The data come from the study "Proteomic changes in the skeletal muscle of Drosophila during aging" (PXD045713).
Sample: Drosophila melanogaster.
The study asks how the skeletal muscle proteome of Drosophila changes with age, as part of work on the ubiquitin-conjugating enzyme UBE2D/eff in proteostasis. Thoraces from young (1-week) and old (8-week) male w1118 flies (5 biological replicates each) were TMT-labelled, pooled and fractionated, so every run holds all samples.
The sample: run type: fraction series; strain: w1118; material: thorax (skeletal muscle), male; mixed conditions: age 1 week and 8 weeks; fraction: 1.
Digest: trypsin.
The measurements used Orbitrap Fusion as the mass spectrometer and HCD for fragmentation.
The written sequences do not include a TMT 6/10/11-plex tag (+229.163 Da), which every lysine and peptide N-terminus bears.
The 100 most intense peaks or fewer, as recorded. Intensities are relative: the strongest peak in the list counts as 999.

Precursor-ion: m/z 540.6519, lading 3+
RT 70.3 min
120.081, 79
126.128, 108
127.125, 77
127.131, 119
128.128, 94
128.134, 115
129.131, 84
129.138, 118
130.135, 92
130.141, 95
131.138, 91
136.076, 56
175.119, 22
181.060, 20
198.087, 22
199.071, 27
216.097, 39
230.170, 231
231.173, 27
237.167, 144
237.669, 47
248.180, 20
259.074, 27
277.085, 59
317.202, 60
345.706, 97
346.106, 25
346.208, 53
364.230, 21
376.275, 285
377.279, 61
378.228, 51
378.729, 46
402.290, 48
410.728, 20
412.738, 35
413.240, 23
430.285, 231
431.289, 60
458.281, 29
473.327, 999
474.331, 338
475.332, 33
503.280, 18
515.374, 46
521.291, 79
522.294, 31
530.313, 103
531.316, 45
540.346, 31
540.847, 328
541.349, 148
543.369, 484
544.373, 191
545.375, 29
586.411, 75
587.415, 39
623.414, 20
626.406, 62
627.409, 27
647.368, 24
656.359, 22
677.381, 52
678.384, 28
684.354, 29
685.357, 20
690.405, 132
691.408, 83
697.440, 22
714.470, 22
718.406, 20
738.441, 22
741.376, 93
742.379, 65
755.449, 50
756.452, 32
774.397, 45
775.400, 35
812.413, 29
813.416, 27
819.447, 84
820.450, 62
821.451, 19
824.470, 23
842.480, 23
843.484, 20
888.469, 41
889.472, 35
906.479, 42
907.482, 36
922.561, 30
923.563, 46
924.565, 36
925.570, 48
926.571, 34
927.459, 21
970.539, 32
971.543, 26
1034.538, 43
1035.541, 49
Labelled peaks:
- 376.275: y(1)+
- 473.327: y(2)+
- 237.167: y(2)++
- 586.411: y(3)+
- 714.470: y(4)+
- 317.202: b(1)+
- 430.285: b(2)+
- 543.369: b(3)+
- 690.405: b(4)+
- 819.447: b(5)+
- 906.479: b(6)+
- 1034.538: b(7)+
- 697.440: y(4)-NH3+
- 626.406: b(4)-CH4SO+
- 755.449: b(5)-CH4SO+
- 842.480: b(6)-CH4SO+
- 888.469: b(6)-H2O+
- 970.539: b(7)-CH4SO+
- 402.290: a(2)+
- 515.374: a(3)+
- 198.087: internal-SQ-H2O
- 216.097: internal-SQ
- 259.074: internal-M[+15.9949]E-H2O
- 277.085: internal-M[+15.9949]E
- 230.170: whole tag
- 126.128: reporter
- 127.125: reporter
- 127.131: reporter
- 128.128: reporter
- 128.134: reporter
- 129.131: reporter
- 129.138: reporter
- 130.135: reporter
- 130.141: reporter
- 131.138: reporter
- 231.173: whole tag isotope
- 237.669: y(2)++ isotope
- 377.279: y(1)+ isotope
- 431.289: b(2)+ isotope
- 474.331: y(2)+ isotope
- 475.332: y(2)+ 2nd isotope
- 544.373: b(3)+ isotope
- 545.375: b(3)+ 2nd isotope
- 587.415: y(3)+ isotope
- 627.409: b(4)-CH4SO+ isotope
- 691.408: b(4)+ isotope
- 756.452: b(5)-CH4SO+ isotope
- 820.450: b(5)+ isotope
- 821.451: b(5)+ 2nd isotope
- 843.484: b(6)-CH4SO+ isotope
- 889.472: b(6)-H2O+ isotope
- 907.482: b(6)+ isotope
- 971.543: b(7)-CH4SO+ isotope
- 1035.541: b(7)+ isotope
Match: SIIM[+15.9949]ESQLPK - secure, 99%
Modified residues: oxidation on M4
Monoisotopic mass: 1618.9370 Da
Error: -1.9 ppm
Backbone bonds with an ion: 9 of 9
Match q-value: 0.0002
Measured neutral mass: 1618.934 Da
Order not shown by the fragments: none